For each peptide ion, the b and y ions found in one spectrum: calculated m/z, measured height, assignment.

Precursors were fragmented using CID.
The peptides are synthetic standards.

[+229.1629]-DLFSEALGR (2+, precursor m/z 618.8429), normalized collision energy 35
175.119, 1 [y1]
232.140, 3 [y2]
273.156, 6 [y5^2]
345.224, 42 [y3]
416.262, 61 [y4]
446.748, 2 [y8^2]
458.281, 19 [b2]
545.304, 6 [y5]
605.350, 23 [b3]
632.336, 15 [y6]
692.382, 15 [b4]
779.405, 30 [y7]
821.424, 66 [b5]
892.461, 100 [b6]
1005.545, 27 [b7]
1062.567, 18 [b8]

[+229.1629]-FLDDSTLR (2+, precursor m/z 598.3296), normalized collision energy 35
175.119, 4 [y1]
288.203, 3 [y2]
296.158, 2 [y5^2]
353.672, 2 [y6^2]
377.239, 11 [b1]
389.251, 2 [y3]
410.214, 2 [y7^2]
476.283, 100 [y4]
490.323, 20 [b2]
591.310, 50 [y5]
605.350, 49 [b3]
706.337, 5 [y6]
720.377, 87 [b4]
807.409, 5 [b5]
819.421, 15 [y7]
908.456, 13 [b6]
1021.540, 12 [b7]

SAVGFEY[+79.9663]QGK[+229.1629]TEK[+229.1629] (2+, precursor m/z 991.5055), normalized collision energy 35
376.276, 34 [y1]
505.318, 10 [y2]
574.856, 5 [y6^2]
591.277, 3 [b6]
606.366, 18 [y3]
688.826, 4 [b10^2]
696.370, 25 [y7^2]
739.350, 3 [b11^2]
760.892, 5 [y8^2]
803.871, 4 [b12^2]
834.307, 27 [b7]
862.937, 67 [y10^2]
912.471, 100 [y11^2]
947.989, 30 [y12^2]
962.366, 21 [b8]
963.624, 20 [y4]
1019.387, 2 [b9]
1020.645, 27 [y5]
1148.704, 10 [y6]
1376.645, 15 [b10]
1391.734, 7 [y7]
1477.693, 2 [b11]
1520.776, 1 [y8]
1606.735, 11 [b12]
1667.845, 1 [y9]
1724.866, 2 [y10]
1823.934, 1 [y11]

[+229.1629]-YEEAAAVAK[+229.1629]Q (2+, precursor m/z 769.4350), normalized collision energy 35
393.234, 9 [b1]
504.334, 13 [y2]
522.276, 19 [b2]
575.371, 27 [y3]
651.319, 27 [b3]
674.440, 18 [y4]
696.400, 100 [b9^2]
722.356, 23 [b4]
745.477, 20 [y5]
793.393, 22 [b5]
816.514, 17 [y6]
864.430, 28 [b6]
887.551, 19 [y7]
963.498, 23 [b7]
1016.594, 15 [y8]
1034.536, 11 [b8]
1145.636, 12 [y9]

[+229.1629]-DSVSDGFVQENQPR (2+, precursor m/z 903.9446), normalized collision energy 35
272.172, 2 [y2]
345.197, 12 [b1]
400.230, 1 [y3]
432.229, 10 [b2]
514.273, 12 [y4]
531.298, 10 [b3]
618.330, 6 [b4]
643.316, 4 [y5]
733.357, 90 [b5]
771.374, 9 [y6]
790.378, 6 [b6]
870.443, 14 [y7]
937.446, 12 [b7]
1017.511, 3 [y8]
1036.515, 11 [b8]
1074.533, 100 [y9]
1164.573, 7 [b9]
1189.560, 6 [y10]
1276.592, 16 [y11]
1293.616, 9 [b10]
1375.660, 5 [y12]
1407.659, 3 [b11]
1462.692, 13 [y13]
1535.718, 5 [b12]
1632.770, 2 [b13]

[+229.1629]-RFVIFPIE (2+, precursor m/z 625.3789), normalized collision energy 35
261.145, 8 [y2]
358.197, 42 [y3]
373.250, 9 [b4^2]
386.271, 6 [b1]
446.784, 61 [b5^2]
495.310, 99 [b6^2]
505.266, 28 [y4]
533.340, 6 [b2]
551.852, 92 [b7^2]
618.350, 2 [y5]
632.408, 7 [b3]
717.418, 15 [y6]
745.492, 39 [b4]
864.487, 16 [y7]
892.561, 100 [b5]
1102.698, 8 [b7]